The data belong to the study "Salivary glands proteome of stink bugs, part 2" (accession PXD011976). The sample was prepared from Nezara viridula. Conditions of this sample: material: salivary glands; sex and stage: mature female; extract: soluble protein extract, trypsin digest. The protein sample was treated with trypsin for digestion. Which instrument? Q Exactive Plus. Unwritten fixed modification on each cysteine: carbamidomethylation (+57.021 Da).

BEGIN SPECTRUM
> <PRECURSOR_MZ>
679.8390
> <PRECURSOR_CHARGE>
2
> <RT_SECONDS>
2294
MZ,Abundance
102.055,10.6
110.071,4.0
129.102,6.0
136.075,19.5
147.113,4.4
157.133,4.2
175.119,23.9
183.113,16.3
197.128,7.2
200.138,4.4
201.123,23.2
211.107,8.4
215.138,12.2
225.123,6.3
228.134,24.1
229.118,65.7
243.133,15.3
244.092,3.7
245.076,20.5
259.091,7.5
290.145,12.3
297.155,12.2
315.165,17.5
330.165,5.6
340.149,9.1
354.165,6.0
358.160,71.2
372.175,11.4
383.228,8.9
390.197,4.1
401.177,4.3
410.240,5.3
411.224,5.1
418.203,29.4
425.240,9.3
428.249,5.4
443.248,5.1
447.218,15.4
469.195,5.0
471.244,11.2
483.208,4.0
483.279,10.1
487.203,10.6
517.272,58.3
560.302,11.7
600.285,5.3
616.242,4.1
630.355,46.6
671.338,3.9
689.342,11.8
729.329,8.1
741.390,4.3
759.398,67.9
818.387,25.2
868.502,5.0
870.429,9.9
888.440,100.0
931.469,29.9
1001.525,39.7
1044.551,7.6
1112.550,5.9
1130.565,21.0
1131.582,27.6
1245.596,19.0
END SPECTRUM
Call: LDELEEIVQDR
Estimated confidence: 90%
Theoretical neutral mass: 1357.6725 Da
Precursor mass error: -6.7 ppm
Cleavages seen: 10 of 10
Species: Nezara viridula
Order taken from the database: none
What each peak is: 888.440 is y7, 358.160 is b3, 759.398 is y6, 229.118 is b2, 517.272 is y4, 630.355 is y5, 1001.525 is y8, 418.203 is y3, 228.134 is int(VQ), 175.119 is y1, 201.123 is a2, 1130.565 is y9, 245.076 is int(DE), 1245.596 is y10, 243.133 is int(EL), 290.145 is y2, 215.138 is int(EL-CO), 372.175 is int(ELE), 471.244 is b4, 102.055 is E immonium, 487.203 is int(DELE), 870.429 is y7-H2O, 340.149 is b3-H2O, 211.107 is b2-H2O, 729.329 is b6, 259.091 is int(EE), 225.123 is int(EL-H2O), 354.165 is int(ELE-H2O), 1112.550 is y9-H2O, 330.165 is a3, 600.285 is b5, 443.248 is a4, 200.138 is int(VQ-CO), 741.390 is y6-H2O, 401.177 is y3-NH3, 244.092 is int(QD)